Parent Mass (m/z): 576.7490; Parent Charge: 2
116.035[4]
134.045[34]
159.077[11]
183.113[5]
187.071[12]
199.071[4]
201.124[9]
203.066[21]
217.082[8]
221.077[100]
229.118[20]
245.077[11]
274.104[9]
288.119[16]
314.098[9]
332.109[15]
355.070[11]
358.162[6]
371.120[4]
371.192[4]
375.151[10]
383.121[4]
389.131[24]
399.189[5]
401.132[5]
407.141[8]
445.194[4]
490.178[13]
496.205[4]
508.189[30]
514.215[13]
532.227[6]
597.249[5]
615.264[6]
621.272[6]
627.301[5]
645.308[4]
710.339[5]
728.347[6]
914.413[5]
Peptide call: IDESSLTGESD [0.99]
Formula: C45H73N11O24
Monoisotopic mass: 1151.4830 Da
Precursor error: +0.4 ppm
Intensity explained: 86%
Residues whose order the peaks leave open: I1-D2, G8-E9
Fragment matches:
mz,ion
134.045,y1
221.077,y2
407.141,y4
508.189,y5
621.272,y6
229.118,b2
358.162,b3
445.194,b4
532.227,b5
645.308,b6
116.035,y1-H2O
203.066,y2-H2O
332.109,y3-H2O
389.131,y4-H2O
490.178,y5-H2O
514.215,b5-H2O
627.301,b6-H2O
728.347,b7-H2O
914.413,b9-H2O
201.124,a2
159.077,internal TG
187.071,internal GE
199.071,internal ES-H2O
217.082,internal ES
245.077,internal DE
274.104,internal GES
288.119,internal TGE
375.151,internal TGES

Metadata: The sample derives from Homo sapiens. Note that fragmentation was by HCD.